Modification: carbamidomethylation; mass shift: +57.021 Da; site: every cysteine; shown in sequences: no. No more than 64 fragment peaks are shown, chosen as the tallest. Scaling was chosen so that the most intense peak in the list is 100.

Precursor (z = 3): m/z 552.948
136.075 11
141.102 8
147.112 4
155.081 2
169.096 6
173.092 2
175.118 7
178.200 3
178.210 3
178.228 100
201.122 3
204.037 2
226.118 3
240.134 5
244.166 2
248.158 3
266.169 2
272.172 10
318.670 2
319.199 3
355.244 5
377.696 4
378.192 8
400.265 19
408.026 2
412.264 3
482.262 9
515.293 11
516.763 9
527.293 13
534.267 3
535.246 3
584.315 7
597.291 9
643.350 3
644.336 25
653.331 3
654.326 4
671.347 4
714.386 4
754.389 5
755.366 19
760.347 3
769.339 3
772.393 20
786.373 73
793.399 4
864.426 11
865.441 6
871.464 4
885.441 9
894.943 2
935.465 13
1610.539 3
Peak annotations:
mz,ion
175.118,y1 +R
272.172,y2 +P
400.265,y3 +K
515.293,y4 +D
644.336,y5 +E
772.393,y6 +Q
871.464,y7 +V
355.244,b3 +RVV
412.264,b4 +G
527.293,b5 +D
584.315,b6 +G
671.347,b7 +S
786.373,b8 +D
885.441,b9 +V
754.389,y6-H2O
755.366,y6-NH3
377.696,y6-H2O^2+
378.192,y6-NH3^2+
653.331,b7-H2O
654.326,b7-NH3
769.339,b8-NH3
643.350,a7
Peptide: RVVGDGSDVQEDKPR
Confidence: almost certain, 99%
Modified residues: none | Monoisotopic mass: 1655.8227 Da | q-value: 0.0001 | Neutral mass: 1655.822 Da | Residues whose order the peaks leave open: R1-V3

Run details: Sample source (organism): Arabidopsis thaliana. The study asks whether the Arabidopsis histone chaperone ASF1 works with the HIRA (H3.3) or CAF-1 (H3.1) deposition pathway. Immunoprecipitation-mass spectrometry of tagged ASF1A and ASF1B from inflorescences identified interacting proteins, alongside genetic, chromatin and transcriptomic analyses of asf1 mutants. The digesting enzyme was trypsin. Method used for fragmentation: HCD.